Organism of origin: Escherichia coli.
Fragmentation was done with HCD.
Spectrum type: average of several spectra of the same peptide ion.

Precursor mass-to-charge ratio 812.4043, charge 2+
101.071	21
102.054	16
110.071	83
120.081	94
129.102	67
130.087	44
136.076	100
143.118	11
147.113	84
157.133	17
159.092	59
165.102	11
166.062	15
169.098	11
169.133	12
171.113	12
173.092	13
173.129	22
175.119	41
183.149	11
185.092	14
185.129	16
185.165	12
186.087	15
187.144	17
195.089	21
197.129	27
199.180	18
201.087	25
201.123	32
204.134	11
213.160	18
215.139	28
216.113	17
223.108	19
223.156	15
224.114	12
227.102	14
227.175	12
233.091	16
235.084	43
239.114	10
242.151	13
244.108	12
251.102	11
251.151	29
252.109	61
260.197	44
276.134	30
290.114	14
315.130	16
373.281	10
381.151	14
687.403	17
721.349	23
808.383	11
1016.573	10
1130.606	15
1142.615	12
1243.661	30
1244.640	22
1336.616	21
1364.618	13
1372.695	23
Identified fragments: 147.113 (y1 +K), 260.197 (y2 +L), 373.281 (y3 +I), 687.403 (y6 +GQ[Deamidated]Q), 1130.606 (y10), 251.102 (b2 +YS), 1364.618 (b12), 129.102 (y1-H2O), 130.087 (y1-NH3), 233.091 (b2-H2O), 290.114 (b3-H2O), 223.108 (a2), 1336.616 (a12), 315.130 (int(GQ[Deamidated]Q)), 101.071 (imm(Q)), 102.054 (imm(E)), 136.076 (imm(Y)), 159.092 (imm(W))
Putative peptide: YSGWNSELGQ[Deamidated]QILK - tentative; alternatively YSGWNSELGQQ[Deamidated]ILK - tentative
Localization is not certain.
Species: Escherichia coli